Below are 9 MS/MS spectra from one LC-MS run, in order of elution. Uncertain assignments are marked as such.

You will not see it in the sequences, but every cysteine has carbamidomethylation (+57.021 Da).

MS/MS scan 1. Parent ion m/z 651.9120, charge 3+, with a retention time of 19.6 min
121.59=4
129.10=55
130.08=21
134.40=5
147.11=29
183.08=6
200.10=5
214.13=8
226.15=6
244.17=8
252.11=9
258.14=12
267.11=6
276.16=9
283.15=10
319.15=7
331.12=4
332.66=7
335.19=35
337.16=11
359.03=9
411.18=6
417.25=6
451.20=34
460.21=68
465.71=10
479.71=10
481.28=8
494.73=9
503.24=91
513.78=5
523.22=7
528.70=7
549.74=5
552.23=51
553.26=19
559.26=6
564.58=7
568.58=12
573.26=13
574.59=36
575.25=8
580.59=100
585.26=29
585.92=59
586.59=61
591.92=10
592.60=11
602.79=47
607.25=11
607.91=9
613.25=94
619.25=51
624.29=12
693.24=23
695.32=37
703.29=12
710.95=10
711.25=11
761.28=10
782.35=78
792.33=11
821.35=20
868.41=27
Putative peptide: RGS(ph)SSSS(ph)PEHSASSDSTK
Assignment confidence: 25%
Lower-ranked matches: RGSSSS(ph)S(ph)PEHSASSDSTK (confidence 20%); RGSS(ph)SSS(ph)PEHSASSDSTK (confidence 15%); RGSSS(ph)SS(ph)PEHSASSDSTK (confidence 10%); anything else (confidence 30%)
The peaks do not settle the modification site.
Ion assignments, assuming the first:
121.59=4 <unknown>
129.10=55 <y1-H2O>
130.08=21 <y1-NH3>
134.40=5 <unknown>
147.11=29 <y1>
183.08=6 <unknown>
200.10=5 <unknown>
214.13=8 <b2>
226.15=6 <unknown>
244.17=8 <unknown>
252.11=9 <unknown>
258.14=12 <unknown>
267.11=6 <unknown>
276.16=9 <unknown>
283.15=10 <b3-H3PO4>
319.15=7 <unknown>
331.12=4 <unknown>
332.66=7 <unknown>
335.19=35 <y3>
337.16=11 <unknown>
359.03=9 <unknown>
411.18=6 <unknown>
417.25=6 <unknown>
451.20=34 <y9-H2O²⁺>
460.21=68 <y9²⁺>
465.71=10 <unknown>
479.71=10 <unknown>
481.28=8 <unknown>
494.73=9 <unknown>
503.24=91 <unknown>
513.78=5 <unknown>
523.22=7 <unknown>
528.70=7 <unknown>
549.74=5 <unknown>
552.23=51 <unknown>
553.26=19 <unknown>
559.26=6 <unknown>
564.58=7 <unknown>
568.58=12 <unknown>
573.26=13 <y11²⁺>
574.59=36 <unknown>
575.25=8 <unknown>
580.59=100 <unknown>
585.26=29 <unknown>
585.92=59 <unknown>
586.59=61 <unknown>
591.92=10 <unknown>
592.60=11 <unknown>
602.79=47 <unknown>
607.25=11 <y6-NH3>
607.91=9 <unknown>
613.25=94 <unknown>
619.25=51 <p-H3PO4³⁺>
624.29=12 <y6>
693.24=23 <unknown>
695.32=37 <y7>
703.29=12 <unknown>
710.95=10 <unknown>
711.25=11 <b7-H3PO4>
761.28=10 <b15-H3PO4²⁺>
782.35=78 <y8>
792.33=11 <unknown>
821.35=20 <unknown>
868.41=27 <unknown>

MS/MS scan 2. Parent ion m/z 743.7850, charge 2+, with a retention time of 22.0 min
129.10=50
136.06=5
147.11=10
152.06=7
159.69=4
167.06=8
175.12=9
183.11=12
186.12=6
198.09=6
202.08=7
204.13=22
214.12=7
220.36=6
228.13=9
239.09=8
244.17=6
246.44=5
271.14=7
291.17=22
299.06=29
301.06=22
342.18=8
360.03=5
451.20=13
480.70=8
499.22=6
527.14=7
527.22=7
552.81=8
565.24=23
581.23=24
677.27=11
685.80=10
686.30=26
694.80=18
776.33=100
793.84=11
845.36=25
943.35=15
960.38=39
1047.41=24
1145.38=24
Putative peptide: AGVNSDS(ph)PNNCSGK
Assignment confidence: 99%
Bond coverage: 8 of 13 | Protein match: Lysine-specific demethylase 3A (KDM3A, Q9Y4C1)
Ion assignments:
129.10=50 <y1-H2O>
136.06=5 <unknown>
147.11=10 <y1>
152.06=7 <unknown>
159.69=4 <unknown>
167.06=8 <unknown>
175.12=9 <unknown>
183.11=12 <unknown>
186.12=6 <y2-H2O>
198.09=6 <unknown>
202.08=7 <internal NS>
204.13=22 <y2>
214.12=7 <internal VN>
220.36=6 <unknown>
228.13=9 <b3>
239.09=8 <unknown>
244.17=6 <unknown>
246.44=5 <unknown>
271.14=7 <internal GVN>
291.17=22 <y3>
299.06=29 <unknown>
301.06=22 <unknown>
342.18=8 <b4>
360.03=5 <unknown>
451.20=13 <y4>
480.70=8 <y9-H3PO4²⁺>
499.22=6 <unknown>
527.14=7 <unknown>
527.22=7 <unknown>
552.81=8 <unknown>
565.24=23 <y5>
581.23=24 <y11-H3PO4²⁺>
677.27=11 <unknown>
685.80=10 <unknown>
686.30=26 <unknown>
694.80=18 <p-H3PO4²⁺>
776.33=100 <y7>
793.84=11 <unknown>
845.36=25 <y8-H3PO4>
943.35=15 <unknown>
960.38=39 <y9-H3PO4>
1047.41=24 <y10-H3PO4>
1145.38=24 <y10>

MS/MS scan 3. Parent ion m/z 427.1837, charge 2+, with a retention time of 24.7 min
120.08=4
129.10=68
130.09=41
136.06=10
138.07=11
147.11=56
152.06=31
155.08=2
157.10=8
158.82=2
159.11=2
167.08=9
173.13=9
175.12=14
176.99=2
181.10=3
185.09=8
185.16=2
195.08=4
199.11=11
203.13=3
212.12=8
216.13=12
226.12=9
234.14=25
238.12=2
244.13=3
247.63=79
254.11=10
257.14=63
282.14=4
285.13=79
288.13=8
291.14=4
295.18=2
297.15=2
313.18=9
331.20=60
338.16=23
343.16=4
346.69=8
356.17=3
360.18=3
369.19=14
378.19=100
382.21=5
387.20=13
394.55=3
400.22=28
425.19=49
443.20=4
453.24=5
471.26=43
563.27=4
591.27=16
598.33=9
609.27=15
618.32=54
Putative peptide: HFAS(ph)PSK
Assignment confidence: 99%
Bond coverage: 5 of 6 | Protein match: Transcription factor IIIA (GTF3A, Q92664)
Ion assignments:
120.08=4 <imm. F>
129.10=68 <y1-H2O>
130.09=41 <y1-NH3>
136.06=10 <unknown>
138.07=11 <unknown>
147.11=56 <y1>
152.06=31 <unknown>
155.08=2 <unknown>
157.10=8 <internal PS-CO>
158.82=2 <unknown>
159.11=2 <unknown>
167.08=9 <internal PS-H2O>
173.13=9 <unknown>
175.12=14 <unknown>
176.99=2 <unknown>
181.10=3 <unknown>
185.09=8 <internal PS>
185.16=2 <unknown>
195.08=4 <unknown>
199.11=11 <unknown>
203.13=3 <unknown>
212.12=8 <unknown>
216.13=12 <y2-H2O>
226.12=9 <unknown>
234.14=25 <y2>
238.12=2 <unknown>
244.13=3 <unknown>
247.63=79 <unknown>
254.11=10 <unknown>
257.14=63 <a2>
282.14=4 <unknown>
285.13=79 <b2>
288.13=8 <unknown>
291.14=4 <unknown>
295.18=2 <unknown>
297.15=2 <unknown>
313.18=9 <y3-H2O>
331.20=60 <y3>
338.16=23 <b3-H2O>
343.16=4 <unknown>
346.69=8 <unknown>
356.17=3 <b3>
360.18=3 <unknown>
369.19=14 <unknown>
378.19=100 <p-H3PO4²⁺>
382.21=5 <unknown>
387.20=13 <unknown>
394.55=3 <unknown>
400.22=28 <y4-H3PO4>
425.19=49 <b4-H3PO4>
443.20=4 <unknown>
453.24=5 <unknown>
471.26=43 <y5-H3PO4>
563.27=4 <unknown>
591.27=16 <unknown>
598.33=9 <unknown>
609.27=15 <b6-H3PO4>
618.32=54 <y6-H3PO4>

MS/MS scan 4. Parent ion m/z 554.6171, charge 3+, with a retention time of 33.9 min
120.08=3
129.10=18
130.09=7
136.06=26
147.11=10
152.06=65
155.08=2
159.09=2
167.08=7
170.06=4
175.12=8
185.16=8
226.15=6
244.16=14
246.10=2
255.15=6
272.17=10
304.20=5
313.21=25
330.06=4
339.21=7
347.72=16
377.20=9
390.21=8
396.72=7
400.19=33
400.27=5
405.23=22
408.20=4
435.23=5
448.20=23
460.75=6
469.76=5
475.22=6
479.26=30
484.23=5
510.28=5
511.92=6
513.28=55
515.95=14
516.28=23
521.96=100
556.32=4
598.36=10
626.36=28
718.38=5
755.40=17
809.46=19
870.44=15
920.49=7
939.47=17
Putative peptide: RAGDLLEDS(ph)PKRPK
Assignment confidence: 99%
Bond coverage: 9 of 13 | Protein match: Hepatoma-derived growth factor (HDGF, P51858)
Ion assignments:
120.08=3 <unknown>
129.10=18 <y1-H2O>
130.09=7 <y1-NH3>
136.06=26 <unknown>
147.11=10 <y1>
152.06=65 <unknown>
155.08=2 <unknown>
159.09=2 <unknown>
167.08=7 <unknown>
170.06=4 <unknown>
175.12=8 <unknown>
185.16=8 <unknown>
226.15=6 <y2-H2O>
244.16=14 <y2>
246.10=2 <unknown>
255.15=6 <unknown>
272.17=10 <unknown>
304.20=5 <unknown>
313.21=25 <y5²⁺>
330.06=4 <unknown>
339.21=7 <unknown>
347.72=16 <y6-H3PO4²⁺>
377.20=9 <unknown>
390.21=8 <unknown>
396.72=7 <unknown>
400.19=33 <b4>
400.27=5 <y3>
405.23=22 <y7-H3PO4²⁺>
408.20=4 <unknown>
435.23=5 <unknown>
448.20=23 <unknown>
460.75=6 <unknown>
469.76=5 <y8-H3PO4²⁺>
475.22=6 <unknown>
479.26=30 <unknown>
484.23=5 <unknown>
510.28=5 <unknown>
511.92=6 <unknown>
513.28=55 <b5>
515.95=14 <unknown>
516.28=23 <unknown>
521.96=100 <p-H3PO4³⁺>
556.32=4 <unknown>
598.36=10 <a6>
626.36=28 <b6>
718.38=5 <unknown>
755.40=17 <b7>
809.46=19 <y7-H3PO4>
870.44=15 <b8>
920.49=7 <unknown>
939.47=17 <unknown>

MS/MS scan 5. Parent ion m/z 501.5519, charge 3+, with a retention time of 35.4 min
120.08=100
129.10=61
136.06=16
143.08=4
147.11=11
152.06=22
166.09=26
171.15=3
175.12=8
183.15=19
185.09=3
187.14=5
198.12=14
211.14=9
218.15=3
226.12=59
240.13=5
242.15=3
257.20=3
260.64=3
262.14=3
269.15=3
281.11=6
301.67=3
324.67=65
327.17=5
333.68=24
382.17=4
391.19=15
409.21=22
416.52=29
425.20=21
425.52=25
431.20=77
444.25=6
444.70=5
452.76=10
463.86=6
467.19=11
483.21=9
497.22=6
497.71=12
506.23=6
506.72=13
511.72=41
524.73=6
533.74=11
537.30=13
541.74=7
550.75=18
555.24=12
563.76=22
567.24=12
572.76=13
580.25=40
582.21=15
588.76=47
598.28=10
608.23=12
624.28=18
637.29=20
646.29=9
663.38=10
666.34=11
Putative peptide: LPQTS(ph)DDEKKDF
Assignment confidence: 90%
Lower-ranked matches: LPQT(ph)SDDEKKDF (confidence 10%)
The peaks do not settle the modification site.
Bond coverage: 8 of 11 | Protein match: SRA stem-loop-interacting RNA-binding protein, mitochondrial (SLIRP, Q9GZT3)
Ion assignments, assuming the first:
120.08=100 <imm. F>
129.10=61 <unknown>
136.06=16 <unknown>
143.08=4 <unknown>
147.11=11 <unknown>
152.06=22 <unknown>
166.09=26 <y1>
171.15=3 <unknown>
175.12=8 <unknown>
183.15=19 <a2>
185.09=3 <unknown>
187.14=5 <unknown>
198.12=14 <unknown>
211.14=9 <b2>
218.15=3 <unknown>
226.12=59 <unknown>
240.13=5 <unknown>
242.15=3 <unknown>
257.20=3 <unknown>
260.64=3 <y4-NH3²⁺>
262.14=3 <unknown>
269.15=3 <y4²⁺>
281.11=6 <y2>
301.67=3 <unknown>
324.67=65 <y5-H2O²⁺>
327.17=5 <internal PQT>
333.68=24 <y5²⁺>
382.17=4 <unknown>
391.19=15 <y6²⁺>
409.21=22 <y3>
416.52=29 <unknown>
425.20=21 <unknown>
425.52=25 <unknown>
431.20=77 <unknown>
444.25=6 <unknown>
444.70=5 <unknown>
452.76=10 <unknown>
463.86=6 <y11³⁺>
467.19=11 <unknown>
483.21=9 <y8-H3PO4²⁺>
497.22=6 <unknown>
497.71=12 <unknown>
506.23=6 <unknown>
506.72=13 <unknown>
511.72=41 <unknown>
524.73=6 <unknown>
533.74=11 <y9-H3PO4²⁺>
537.30=13 <y4>
541.74=7 <unknown>
550.75=18 <unknown>
555.24=12 <unknown>
563.76=22 <unknown>
567.24=12 <unknown>
572.76=13 <unknown>
580.25=40 <unknown>
582.21=15 <unknown>
588.76=47 <unknown>
598.28=10 <unknown>
608.23=12 <unknown>
624.28=18 <unknown>
637.29=20 <unknown>
646.29=9 <y11-H3PO4²⁺>
663.38=10 <unknown>
666.34=11 <y5>

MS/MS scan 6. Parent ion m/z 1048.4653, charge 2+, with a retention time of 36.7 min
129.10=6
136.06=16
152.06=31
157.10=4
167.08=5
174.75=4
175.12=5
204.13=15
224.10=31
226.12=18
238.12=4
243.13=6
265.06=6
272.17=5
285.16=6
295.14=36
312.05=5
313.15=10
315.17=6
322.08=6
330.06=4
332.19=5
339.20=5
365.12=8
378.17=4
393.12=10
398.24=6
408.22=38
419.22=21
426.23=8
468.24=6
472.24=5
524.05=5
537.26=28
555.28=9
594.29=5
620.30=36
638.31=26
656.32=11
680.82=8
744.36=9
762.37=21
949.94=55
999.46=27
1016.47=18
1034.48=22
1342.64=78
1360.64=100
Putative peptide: S(ph)PGALETPSAAGSQGNTASQGK
Assignment confidence: 90%
Lower-ranked matches: SPGALET(ph)PSAAGSQGNTASQGK (confidence 10%)
The peaks do not settle the modification site.
Bond coverage: 9 of 21 | Protein match: PALM2-AKAP2 fusion protein (PALM2AKAP2, Q9Y2D5)
Ion assignments, assuming the first:
129.10=6 <y1-H2O>
136.06=16 <unknown>
152.06=31 <unknown>
157.10=4 <unknown>
167.08=5 <b2-H3PO4>
174.75=4 <unknown>
175.12=5 <unknown>
204.13=15 <y2>
224.10=31 <b3-H3PO4>
226.12=18 <internal PGA>
238.12=4 <unknown>
243.13=6 <internal LE>
265.06=6 <b2>
272.17=5 <unknown>
285.16=6 <unknown>
295.14=36 <b4-H3PO4>
312.05=5 <unknown>
313.15=10 <unknown>
315.17=6 <y3-NH3>
322.08=6 <b3>
330.06=4 <unknown>
332.19=5 <y3>
339.20=5 <internal PGAL>
365.12=8 <a4>
378.17=4 <unknown>
393.12=10 <b4>
398.24=6 <unknown>
408.22=38 <b5-H3PO4>
419.22=21 <y4>
426.23=8 <unknown>
468.24=6 <internal PGALE>
472.24=5 <unknown>
524.05=5 <unknown>
537.26=28 <b6-H3PO4>
555.28=9 <unknown>
594.29=5 <unknown>
620.30=36 <unknown>
638.31=26 <b7-H3PO4>
656.32=11 <unknown>
680.82=8 <y15²⁺>
744.36=9 <y8-H2O>
762.37=21 <y8>
949.94=55 <unknown>
999.46=27 <unknown>
1016.47=18 <y11-H2O>
1034.48=22 <y11>
1342.64=78 <y15-H2O>
1360.64=100 <y15>

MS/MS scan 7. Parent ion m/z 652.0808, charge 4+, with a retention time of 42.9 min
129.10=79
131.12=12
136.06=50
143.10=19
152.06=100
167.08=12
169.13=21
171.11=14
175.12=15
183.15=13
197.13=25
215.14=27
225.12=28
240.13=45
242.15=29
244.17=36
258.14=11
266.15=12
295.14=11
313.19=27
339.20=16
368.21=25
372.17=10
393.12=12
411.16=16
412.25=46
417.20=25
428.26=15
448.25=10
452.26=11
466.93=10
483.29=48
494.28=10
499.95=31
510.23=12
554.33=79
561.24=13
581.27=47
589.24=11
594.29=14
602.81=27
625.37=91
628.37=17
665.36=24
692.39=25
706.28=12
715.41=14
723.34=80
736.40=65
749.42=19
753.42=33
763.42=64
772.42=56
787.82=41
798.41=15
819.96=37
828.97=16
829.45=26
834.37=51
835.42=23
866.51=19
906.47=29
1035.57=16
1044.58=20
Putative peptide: ELEKPIQSKPQS(ph)PVIQAAAVS(ph)PK
Assignment confidence: 60%
Lower-ranked matches: ELEKPIQS(ph)KPQSPVIQAAAVS(ph)PK (confidence 30%)
The peaks do not settle the modification site.
Protein match: Brefeldin A-inhibited guanine nucleotide-exchange protein 2 (ARFGEF2, Q9Y6D5)
Ion assignments, assuming the first:
129.10=79 <y1-H2O>
131.12=12 <unknown>
136.06=50 <unknown>
143.10=19 <unknown>
152.06=100 <unknown>
167.08=12 <unknown>
169.13=21 <internal PV-CO>
171.11=14 <internal AV>
175.12=15 <unknown>
183.15=13 <unknown>
197.13=25 <internal PV>
215.14=27 <a2>
225.12=28 <b2-H2O>
240.13=45 <internal EK-H2O>
242.15=29 <y5-H3PO4²⁺>
244.17=36 <y2>
258.14=11 <internal EK>
266.15=12 <unknown>
295.14=11 <unknown>
313.19=27 <y3-H3PO4>
339.20=16 <unknown>
368.21=25 <unknown>
372.17=10 <b3>
393.12=12 <internal PQS(ph)>
411.16=16 <y3>
412.25=46 <y4-H3PO4>
417.20=25 <y8-H2O²⁺>
428.26=15 <unknown>
448.25=10 <unknown>
452.26=11 <unknown>
466.93=10 <unknown>
483.29=48 <y5-H3PO4>
494.28=10 <unknown>
499.95=31 <unknown>
510.23=12 <y4>
554.33=79 <y6-H3PO4>
561.24=13 <unknown>
581.27=47 <y5>
589.24=11 <internal PQS(ph)PV>
594.29=14 <unknown>
602.81=27 <unknown>
625.37=91 <y7-H3PO4>
628.37=17 <unknown>
665.36=24 <unknown>
692.39=25 <b6-H2O>
706.28=12 <unknown>
715.41=14 <unknown>
723.34=80 <y7>
736.40=65 <unknown>
749.42=19 <unknown>
753.42=33 <y8-H3PO4>
763.42=64 <unknown>
772.42=56 <b14-H3PO4²⁺>
787.82=41 <unknown>
798.41=15 <unknown>
819.96=37 <unknown>
828.97=16 <b15-H3PO4²⁺>
829.45=26 <unknown>
834.37=51 <y8-NH3>
835.42=23 <unknown>
866.51=19 <y9-H3PO4>
906.47=29 <unknown>
1035.57=16 <b9-H2O>
1044.58=20 <unknown>

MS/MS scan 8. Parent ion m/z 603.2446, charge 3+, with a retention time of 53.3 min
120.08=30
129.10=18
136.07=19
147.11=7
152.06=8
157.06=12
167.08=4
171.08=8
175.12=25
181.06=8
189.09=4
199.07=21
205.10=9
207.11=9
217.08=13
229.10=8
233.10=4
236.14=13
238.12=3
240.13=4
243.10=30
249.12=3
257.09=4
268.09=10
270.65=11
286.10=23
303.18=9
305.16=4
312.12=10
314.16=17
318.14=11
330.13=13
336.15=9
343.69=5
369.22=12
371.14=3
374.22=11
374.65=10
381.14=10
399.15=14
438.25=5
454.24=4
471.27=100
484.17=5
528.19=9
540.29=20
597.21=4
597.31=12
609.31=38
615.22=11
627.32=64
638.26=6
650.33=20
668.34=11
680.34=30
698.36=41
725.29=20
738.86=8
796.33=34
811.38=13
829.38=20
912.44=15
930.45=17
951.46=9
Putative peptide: (ac)-AESSESFTMASS(ph)PAQR
Assignment confidence: 99%
Bond coverage: 9 of 15 | Protein match: DNA replication licensing factor MCM2 (MCM2, P49736)
Ion assignments:
120.08=30 <imm. F>
129.10=18 <unknown>
136.07=19 <unknown>
147.11=7 <unknown>
152.06=8 <unknown>
157.06=12 <unknown>
167.08=4 <unknown>
171.08=8 <unknown>
175.12=25 <y1>
181.06=8 <unknown>
189.09=4 <internal ES-CO>
199.07=21 <internal ES-H2O>
205.10=9 <internal TM-CO>
207.11=9 <unknown>
217.08=13 <internal ES>
229.10=8 <unknown>
233.10=4 <internal TM>
236.14=13 <y4²⁺>
238.12=3 <unknown>
240.13=4 <unknown>
243.10=30 <b2>
249.12=3 <internal FT>
257.09=4 <unknown>
268.09=10 <unknown>
270.65=11 <y5-H3PO4²⁺>
286.10=23 <unknown>
303.18=9 <y2>
305.16=4 <unknown>
312.12=10 <b3-H2O>
314.16=17 <y6-H3PO4²⁺>
318.14=11 <internal SFT-H2O>
330.13=13 <b3>
336.15=9 <internal SFT>
343.69=5 <unknown>
369.22=12 <unknown>
371.14=3 <unknown>
374.22=11 <y3>
374.65=10 <unknown>
381.14=10 <unknown>
399.15=14 <b4-H2O>
438.25=5 <unknown>
454.24=4 <y4-NH3>
471.27=100 <y4>
484.17=5 <unknown>
528.19=9 <b5-H2O>
540.29=20 <y5-H3PO4>
597.21=4 <unknown>
597.31=12 <unknown>
609.31=38 <unknown>
615.22=11 <b6-H2O>
627.32=64 <y6-H3PO4>
638.26=6 <y5>
650.33=20 <unknown>
668.34=11 <unknown>
680.34=30 <unknown>
698.36=41 <y7-H3PO4>
725.29=20 <y6>
738.86=8 <unknown>
796.33=34 <y7>
811.38=13 <unknown>
829.38=20 <y8-H3PO4>
912.44=15 <unknown>
930.45=17 <y9-H3PO4>
951.46=9 <unknown>

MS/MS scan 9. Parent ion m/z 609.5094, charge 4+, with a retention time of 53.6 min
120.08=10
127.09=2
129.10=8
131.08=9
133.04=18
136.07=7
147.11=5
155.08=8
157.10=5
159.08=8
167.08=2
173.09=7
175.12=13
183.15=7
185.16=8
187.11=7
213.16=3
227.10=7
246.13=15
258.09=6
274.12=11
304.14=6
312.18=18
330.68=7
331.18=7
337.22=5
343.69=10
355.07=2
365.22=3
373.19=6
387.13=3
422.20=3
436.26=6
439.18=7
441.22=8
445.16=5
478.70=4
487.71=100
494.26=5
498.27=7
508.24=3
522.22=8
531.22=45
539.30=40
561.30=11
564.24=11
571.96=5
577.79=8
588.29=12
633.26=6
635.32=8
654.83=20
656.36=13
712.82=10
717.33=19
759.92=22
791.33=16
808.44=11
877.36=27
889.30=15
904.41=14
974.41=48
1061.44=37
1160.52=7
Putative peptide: SAS(ph)PHDVDLCLVSPCEFEHR
Assignment confidence: 90%
Lower-ranked matches: S(ph)ASPHDVDLCLVSPCEFEHR (confidence 10%)
The peaks do not settle the modification site.
Bond coverage: 10 of 19 | Protein match: Microtubule-associated protein 1S (MAP1S, Q66K74)
Ion assignments, assuming the first:
120.08=10 <unknown>
127.09=2 <unknown>
129.10=8 <unknown>
131.08=9 <a2>
133.04=18 <imm. C(cam)>
136.07=7 <unknown>
147.11=5 <unknown>
155.08=8 <unknown>
157.10=5 <unknown>
159.08=8 <unknown>
167.08=2 <unknown>
173.09=7 <unknown>
175.12=13 <y1>
183.15=7 <unknown>
185.16=8 <internal LV-CO>
187.11=7 <internal VS>
213.16=3 <internal LV>
227.10=7 <unknown>
246.13=15 <internal LC-CO>
258.09=6 <internal PC>
274.12=11 <internal LC>
304.14=6 <unknown>
312.18=18 <y2>
330.68=7 <unknown>
331.18=7 <unknown>
337.22=5 <unknown>
343.69=10 <unknown>
355.07=2 <unknown>
365.22=3 <unknown>
373.19=6 <internal CLV>
387.13=3 <internal PCE>
422.20=3 <unknown>
436.26=6 <unknown>
439.18=7 <y6²⁺>
441.22=8 <y3>
445.16=5 <b8²⁺>
478.70=4 <y7-H2O²⁺>
487.71=100 <y7²⁺>
494.26=5 <unknown>
498.27=7 <unknown>
508.24=3 <unknown>
522.22=8 <y8-H2O²⁺>
531.22=45 <y8²⁺>
539.30=40 <unknown>
561.30=11 <unknown>
564.24=11 <internal PHDVD>
571.96=5 <unknown>
577.79=8 <unknown>
588.29=12 <y4>
633.26=6 <unknown>
635.32=8 <unknown>
654.83=20 <unknown>
656.36=13 <unknown>
712.82=10 <unknown>
717.33=19 <y5>
759.92=22 <unknown>
791.33=16 <b8-H3PO4>
808.44=11 <unknown>
877.36=27 <y6>
889.30=15 <b8>
904.41=14 <b9-H3PO4>
974.41=48 <y7>
1061.44=37 <y8>
1160.52=7 <y9>

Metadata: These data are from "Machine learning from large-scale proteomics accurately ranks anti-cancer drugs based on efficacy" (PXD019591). Species of origin: Homo sapiens. Sample conditions: material: cancer cell line. For digestion, trypsin was used. The data come from Q Exactive Plus.